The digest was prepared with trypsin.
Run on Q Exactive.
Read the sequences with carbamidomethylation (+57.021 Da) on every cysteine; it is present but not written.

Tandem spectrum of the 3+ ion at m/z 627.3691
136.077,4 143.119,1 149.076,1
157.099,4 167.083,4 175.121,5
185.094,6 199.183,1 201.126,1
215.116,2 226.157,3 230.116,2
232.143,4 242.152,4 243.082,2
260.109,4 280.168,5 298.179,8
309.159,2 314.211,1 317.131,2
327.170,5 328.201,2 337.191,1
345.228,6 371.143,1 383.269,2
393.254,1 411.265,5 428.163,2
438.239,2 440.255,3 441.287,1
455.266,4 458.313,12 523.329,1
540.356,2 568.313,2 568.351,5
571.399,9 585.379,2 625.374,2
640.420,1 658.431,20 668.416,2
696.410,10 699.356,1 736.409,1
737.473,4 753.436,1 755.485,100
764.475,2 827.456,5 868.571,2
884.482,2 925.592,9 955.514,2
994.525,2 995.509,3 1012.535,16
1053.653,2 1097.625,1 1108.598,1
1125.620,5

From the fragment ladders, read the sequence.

Charge 3+ and m/z 627.3691 put the neutral mass of the precursor at 1879.085 Da.

y-ion ladder, read starting at the C-terminus, from H2O plus a proton (19.018):
y1 175.121: +156.103 = R
y2 232.143: +57.022 = G
y3 345.228: +113.085 = L/I
y4 458.313: +113.085 = L/I
y5 571.399: +113.086 = L/I
y6 658.431: +87.032 = S
y7 755.485: +97.054 = P
y8 868.571: +113.086 = L/I
y9 925.592: +57.021 = G
y10 1053.653: +128.061 = Q
Difference between MH+ and the last y ion: 826.44 = an unread stretch

For the b series, read from the N-terminus and start from a proton (1.007):
b2 226.157: +225.150 = possibly K + P (order not shown)
b4 455.266: +229.109 = possibly Q + T (order not shown)
b5 568.351: +113.085 = L/I
b6 696.410: +128.059 = Q
b7 827.456: +131.046 = M
b8 955.514: +128.058 = Q
b9 1012.535: +57.021 = G
b10 1125.620: +113.085 = L/I

These steps get as far as {225.150}{229.109}LQMQGLPSLLLGR, leaving the gaps open. I and L are not distinguished.

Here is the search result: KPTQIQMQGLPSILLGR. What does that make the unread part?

225.150: KP, 225.148 by calculation
229.109: TQ, 229.106 by calculation
Total: 1879.071 Da calculated, 1879.085 Da from the precursor.

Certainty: 90%
Marked peaks:
internal PS-28	157.099
internal PS-18	167.083
y1	175.121
internal PS	185.094
internal SI	201.126
y2-17	215.116
b2	226.157
internal TQ	230.116
y2	232.143
internal QI	242.152
internal QM	260.109
internal LPS-18	280.168
internal LPS	298.179
internal PTQ-18	309.159
internal SIL	314.211
internal MQG	317.131
internal PTQ	327.170
y3-17	328.201
y3	345.228
internal LPSI	411.265
b4-17	438.239
internal PTQI	440.255
y4-17	441.287
b4	455.266
y4	458.313
a5	540.356
internal PTQIQ	568.313
b5	568.351
y5	571.399
y6-18	640.420
y6	658.431
a6	668.416
b6	696.410
internal PTQIQM	699.356
y7-18	737.473
y7	755.485
b7	827.456
y8	868.571
y9	925.592
b8	955.514
b9-18	994.525
b9-17	995.509
b9	1012.535
y10	1053.653
a10	1097.625
b10-17	1108.598
b10	1125.620